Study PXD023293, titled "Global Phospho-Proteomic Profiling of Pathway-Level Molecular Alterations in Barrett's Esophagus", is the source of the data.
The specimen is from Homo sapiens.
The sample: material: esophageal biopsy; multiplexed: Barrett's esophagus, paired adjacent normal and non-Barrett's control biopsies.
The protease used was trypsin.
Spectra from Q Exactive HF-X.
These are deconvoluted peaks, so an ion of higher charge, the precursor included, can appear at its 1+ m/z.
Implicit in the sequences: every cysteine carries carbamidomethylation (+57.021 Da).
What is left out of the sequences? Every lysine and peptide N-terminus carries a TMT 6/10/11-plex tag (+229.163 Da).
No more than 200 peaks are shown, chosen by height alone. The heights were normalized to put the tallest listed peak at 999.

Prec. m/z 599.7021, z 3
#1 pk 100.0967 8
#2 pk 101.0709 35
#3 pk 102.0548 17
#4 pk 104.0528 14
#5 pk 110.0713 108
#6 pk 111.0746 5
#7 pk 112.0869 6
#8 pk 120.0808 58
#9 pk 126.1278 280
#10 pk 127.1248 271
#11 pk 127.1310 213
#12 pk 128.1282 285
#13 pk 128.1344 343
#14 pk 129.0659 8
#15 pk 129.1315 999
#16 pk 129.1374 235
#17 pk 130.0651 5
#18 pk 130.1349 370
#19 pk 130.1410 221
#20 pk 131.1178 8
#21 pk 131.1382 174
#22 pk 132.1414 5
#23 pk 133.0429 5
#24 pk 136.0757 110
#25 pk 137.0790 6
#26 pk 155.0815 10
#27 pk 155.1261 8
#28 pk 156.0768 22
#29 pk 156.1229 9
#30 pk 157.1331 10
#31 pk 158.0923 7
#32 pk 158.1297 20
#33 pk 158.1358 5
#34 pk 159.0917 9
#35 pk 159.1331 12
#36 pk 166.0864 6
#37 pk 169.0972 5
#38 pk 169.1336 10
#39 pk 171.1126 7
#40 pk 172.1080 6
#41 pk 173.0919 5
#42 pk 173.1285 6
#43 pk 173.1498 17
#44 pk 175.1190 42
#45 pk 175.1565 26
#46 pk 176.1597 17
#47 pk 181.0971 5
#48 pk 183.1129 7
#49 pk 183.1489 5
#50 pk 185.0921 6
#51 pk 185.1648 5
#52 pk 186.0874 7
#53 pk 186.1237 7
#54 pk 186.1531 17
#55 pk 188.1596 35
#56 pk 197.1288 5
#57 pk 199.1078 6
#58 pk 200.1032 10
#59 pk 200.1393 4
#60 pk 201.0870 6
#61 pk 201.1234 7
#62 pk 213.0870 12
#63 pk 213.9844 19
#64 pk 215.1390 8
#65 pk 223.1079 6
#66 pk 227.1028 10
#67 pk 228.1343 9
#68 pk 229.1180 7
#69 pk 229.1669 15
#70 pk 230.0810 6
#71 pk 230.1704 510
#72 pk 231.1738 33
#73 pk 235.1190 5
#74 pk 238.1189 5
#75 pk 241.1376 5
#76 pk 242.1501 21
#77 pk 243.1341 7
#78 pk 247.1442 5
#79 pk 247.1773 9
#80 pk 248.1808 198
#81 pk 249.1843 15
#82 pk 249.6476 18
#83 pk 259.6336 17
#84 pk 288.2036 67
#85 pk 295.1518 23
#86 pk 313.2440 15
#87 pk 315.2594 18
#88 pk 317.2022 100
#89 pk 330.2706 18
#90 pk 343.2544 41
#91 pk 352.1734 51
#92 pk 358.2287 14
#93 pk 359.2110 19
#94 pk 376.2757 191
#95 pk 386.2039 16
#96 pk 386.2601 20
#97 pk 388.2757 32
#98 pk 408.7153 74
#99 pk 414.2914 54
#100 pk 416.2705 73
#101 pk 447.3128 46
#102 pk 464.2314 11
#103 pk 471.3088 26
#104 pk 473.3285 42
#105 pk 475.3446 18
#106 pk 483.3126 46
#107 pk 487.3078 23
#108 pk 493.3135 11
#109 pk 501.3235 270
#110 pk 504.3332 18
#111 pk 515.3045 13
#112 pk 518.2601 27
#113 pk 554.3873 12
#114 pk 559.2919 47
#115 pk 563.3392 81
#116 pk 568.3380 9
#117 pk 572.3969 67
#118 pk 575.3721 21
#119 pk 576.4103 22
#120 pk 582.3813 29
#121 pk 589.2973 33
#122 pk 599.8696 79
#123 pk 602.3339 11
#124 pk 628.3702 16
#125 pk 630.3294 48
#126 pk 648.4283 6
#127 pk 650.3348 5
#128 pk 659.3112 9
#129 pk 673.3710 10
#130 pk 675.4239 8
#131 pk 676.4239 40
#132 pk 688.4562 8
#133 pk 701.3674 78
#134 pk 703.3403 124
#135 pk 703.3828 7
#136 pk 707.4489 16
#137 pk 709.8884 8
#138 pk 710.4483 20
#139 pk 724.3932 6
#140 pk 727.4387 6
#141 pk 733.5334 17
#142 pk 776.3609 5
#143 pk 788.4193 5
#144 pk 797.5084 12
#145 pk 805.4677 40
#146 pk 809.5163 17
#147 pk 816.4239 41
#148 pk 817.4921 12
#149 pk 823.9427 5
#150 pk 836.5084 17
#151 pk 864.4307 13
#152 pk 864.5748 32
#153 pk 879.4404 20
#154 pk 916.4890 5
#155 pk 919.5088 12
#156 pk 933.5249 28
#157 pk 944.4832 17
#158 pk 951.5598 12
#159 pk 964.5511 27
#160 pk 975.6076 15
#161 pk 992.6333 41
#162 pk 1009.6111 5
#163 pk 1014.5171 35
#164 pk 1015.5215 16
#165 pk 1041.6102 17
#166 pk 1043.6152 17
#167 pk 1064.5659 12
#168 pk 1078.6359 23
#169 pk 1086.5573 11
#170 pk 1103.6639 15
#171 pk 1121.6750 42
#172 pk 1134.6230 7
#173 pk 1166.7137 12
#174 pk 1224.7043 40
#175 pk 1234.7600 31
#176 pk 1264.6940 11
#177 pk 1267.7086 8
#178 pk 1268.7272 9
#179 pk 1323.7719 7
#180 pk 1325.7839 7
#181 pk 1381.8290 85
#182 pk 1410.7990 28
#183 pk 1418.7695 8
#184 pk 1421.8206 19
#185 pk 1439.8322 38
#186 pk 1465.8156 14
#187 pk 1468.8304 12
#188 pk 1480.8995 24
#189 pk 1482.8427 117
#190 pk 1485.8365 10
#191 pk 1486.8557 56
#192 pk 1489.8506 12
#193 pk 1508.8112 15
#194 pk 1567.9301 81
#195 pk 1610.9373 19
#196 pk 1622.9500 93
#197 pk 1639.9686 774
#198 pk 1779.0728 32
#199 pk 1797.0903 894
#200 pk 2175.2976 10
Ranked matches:
#1 SVFLEQMKK, 99%
Modifications: only the fixed ones
Elemental formula: C74[13C]12H144N15[15N]3O20S
Calculated monoisotopic mass: 1796.0839 Da
Precursor error: +0.3 ppm
Intensity explained: 57%
Protein match: eIF5-mimic protein 2 (BZW1, Q7L1Q6)
Taxon: Homo sapiens
Precursor neutral mass: 1796.084 Da
Marked peaks: Imm-Q (101.0709), Imm-E (102.0548), Imm-M (104.0528), Imm-F (120.0808), tag reporter (126.1278), tag reporter (127.1248), tag reporter (127.1310), tag reporter (128.1282), tag reporter (128.1344), tag reporter (129.1315), tag reporter (129.1374), tag reporter (130.1349), tag reporter (130.1410), tag reporter (131.1382), tag reporter+i (132.1414), intact tag (230.1704), intact tag+i (231.1738), b1 (317.2022), y1 (376.2757), a2 (388.2757), b2 (416.2705), b3 (563.3392), a4 (648.4283), b4 (676.4239), y2 (733.5334), b5 (805.4677), y3 (864.5748), b6 (933.5249), y4-17 (975.6076), y4 (992.6333), b7 (1064.5659), y5-18 (1103.6639), y5 (1121.6750), y6 (1234.7600), y7 (1381.8290), b8 (1421.8206), y8 (1480.8995), p (1797.0903)